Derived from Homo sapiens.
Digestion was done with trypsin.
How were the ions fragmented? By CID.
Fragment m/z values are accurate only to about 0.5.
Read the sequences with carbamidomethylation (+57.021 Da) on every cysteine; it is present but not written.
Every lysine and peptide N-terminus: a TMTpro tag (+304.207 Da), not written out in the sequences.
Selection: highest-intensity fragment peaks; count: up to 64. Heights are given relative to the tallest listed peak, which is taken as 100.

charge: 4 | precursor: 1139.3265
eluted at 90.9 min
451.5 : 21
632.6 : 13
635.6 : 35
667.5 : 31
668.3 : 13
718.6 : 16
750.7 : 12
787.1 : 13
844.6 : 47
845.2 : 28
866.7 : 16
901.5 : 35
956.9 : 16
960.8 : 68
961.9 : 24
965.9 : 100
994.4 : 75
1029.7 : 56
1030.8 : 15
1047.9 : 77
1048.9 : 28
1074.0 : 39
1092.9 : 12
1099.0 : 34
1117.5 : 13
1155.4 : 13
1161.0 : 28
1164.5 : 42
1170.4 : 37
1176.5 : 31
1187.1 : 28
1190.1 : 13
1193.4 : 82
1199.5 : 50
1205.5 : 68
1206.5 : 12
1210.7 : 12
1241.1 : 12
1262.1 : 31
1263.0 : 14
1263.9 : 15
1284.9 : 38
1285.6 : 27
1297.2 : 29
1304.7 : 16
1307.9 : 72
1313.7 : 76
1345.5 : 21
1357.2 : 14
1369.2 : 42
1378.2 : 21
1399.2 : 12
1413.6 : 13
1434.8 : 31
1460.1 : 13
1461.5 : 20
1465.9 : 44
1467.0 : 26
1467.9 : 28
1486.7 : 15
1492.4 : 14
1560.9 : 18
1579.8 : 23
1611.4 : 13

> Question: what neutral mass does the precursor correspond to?
4553.277 Da, found by subtracting 1.00728 from the m/z and multiplying the difference by 4.

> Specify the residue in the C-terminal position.
K (lysine).

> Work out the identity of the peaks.
y1 +K at 451.5 | y3 +LA at 635.6 | y4 +D at 750.7 | y6 +PL at 960.8 | y7 +S at 1047.9 | y8 +I at 1161.0 | y9 +T at 1262.1 | y10 +H at 1399.2 | y17++ at 1074.0 | y21++ at 1284.9 | b3 +CSD at 667.5 | b6 +AAG at 866.7 | b7 +Y at 1029.7 | b9 +PH at 1263.9 | b9++ at 632.6 | b11++ +AT at 718.6 | b12++ +H at 787.1 | b13++ +D at 844.6 | b15++ +LE at 965.9 | b16++ +G at 994.4 | b20++ at 1205.5 | b28+++ at 1099.0 | b35+++ at 1345.5 | b24-H2O++ at 1413.6 | b3 isotope at 668.3 | y6 isotope at 961.9 | b7 isotope at 1030.8 | y7 isotope at 1048.9 | y9 isotope at 1263.0

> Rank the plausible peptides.
CSDAAGYPHATHDLEGPPLDAYSIQGQHTISPLDLAK, probability 99%

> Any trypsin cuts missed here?
Missed cleavages: none.

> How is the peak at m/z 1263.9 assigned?
m/z 1263.9 represents b9, namely the first 9 residues (CSDAAGYPH), charge 1+.

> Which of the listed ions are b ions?
b3, b6, b7, b9, b11, b12, b13, b15, b16, b20, b28 and b35.

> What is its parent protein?
Poly(rC)-binding protein 1 (PCBP1, Q15365), residues 201 to 237.